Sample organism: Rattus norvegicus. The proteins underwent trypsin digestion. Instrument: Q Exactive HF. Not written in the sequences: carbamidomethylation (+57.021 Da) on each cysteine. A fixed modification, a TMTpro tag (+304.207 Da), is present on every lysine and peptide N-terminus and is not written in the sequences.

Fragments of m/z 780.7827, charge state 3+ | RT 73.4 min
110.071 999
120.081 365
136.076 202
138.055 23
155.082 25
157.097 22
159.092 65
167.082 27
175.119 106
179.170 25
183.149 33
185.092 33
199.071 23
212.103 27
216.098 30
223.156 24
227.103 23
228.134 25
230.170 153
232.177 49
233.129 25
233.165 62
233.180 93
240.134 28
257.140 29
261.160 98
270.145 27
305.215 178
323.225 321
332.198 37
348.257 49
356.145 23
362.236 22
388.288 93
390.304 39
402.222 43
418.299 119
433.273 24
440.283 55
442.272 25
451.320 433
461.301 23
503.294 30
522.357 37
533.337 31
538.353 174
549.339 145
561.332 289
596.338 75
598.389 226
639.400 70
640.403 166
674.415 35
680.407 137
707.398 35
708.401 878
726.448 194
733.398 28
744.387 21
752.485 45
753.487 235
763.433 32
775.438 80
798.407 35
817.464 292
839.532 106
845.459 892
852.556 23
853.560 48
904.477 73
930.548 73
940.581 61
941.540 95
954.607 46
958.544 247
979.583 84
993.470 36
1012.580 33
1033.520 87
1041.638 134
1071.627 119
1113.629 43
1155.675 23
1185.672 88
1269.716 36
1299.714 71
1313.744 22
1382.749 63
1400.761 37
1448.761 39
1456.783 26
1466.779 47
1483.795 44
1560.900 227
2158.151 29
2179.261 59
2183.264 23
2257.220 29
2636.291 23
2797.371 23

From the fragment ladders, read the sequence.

At charge 3+, a precursor m/z of 780.7827 gives a neutral mass of 2339.326 Da.

Start at 19.018 (water plus a proton) and follow the y series from the C-terminus:
y1 451.320: +432.302 = K(+304.21)
y2 598.389: +147.069 = F
y3 726.448: +128.059 = Q
y4 839.532: +113.084 = L/I
y5 940.581: +101.049 = T
y7 1155.675: +215.094 = a gap that may be N + T, or Q + S (this step gives no order)
y8 1269.716: +114.041 = N
From: last y ion; to: whole peptide (MH+); difference: 1070.62 = a stretch of undetermined residues

Here is the b series, read from the N-terminus and starting from a proton (1.007):
b1 362.236: +361.229 = G with the terminal +304.21
b3 561.332: +199.096 = a gap that may be A + Q (this step gives no order)
b4 708.401: +147.069 = F
b5 845.459: +137.058 = H
b6 958.544: +113.085 = L/I
b7 1071.627: +113.083 = L/I
b8 1185.672: +114.045 = N
b9 1299.714: +114.042 = N
b10 1400.761: +101.047 = T

Combined: G{199.096}FHLLNNTTLQFK. These steps give only the mass of each gap. Leu and Ile weigh the same, so both are written L.

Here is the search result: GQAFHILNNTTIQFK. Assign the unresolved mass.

199.096 Da is QA, whose residues add up to 199.096.
Total: 2339.325 Da calculated, 2339.326 Da from the precursor.

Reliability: firm
Fragment ions:
H immonium 110.071
F immonium 120.081
internal-NT 216.098
internal-LN 228.134
intact tag 305.215
b1 362.236
y1 451.320
a3 533.337
b3 561.332
y2 598.389
a4 680.407
b4 708.401
y3 726.448
a5 817.464
y4 839.532
b5 845.459
a6 930.548
y5 940.581
b6 958.544
b7 1071.627
y7 1155.675
b8 1185.672
y8 1269.716
b9 1299.714
b10-H2O 1382.749
b10 1400.761
b11-H2O 1483.795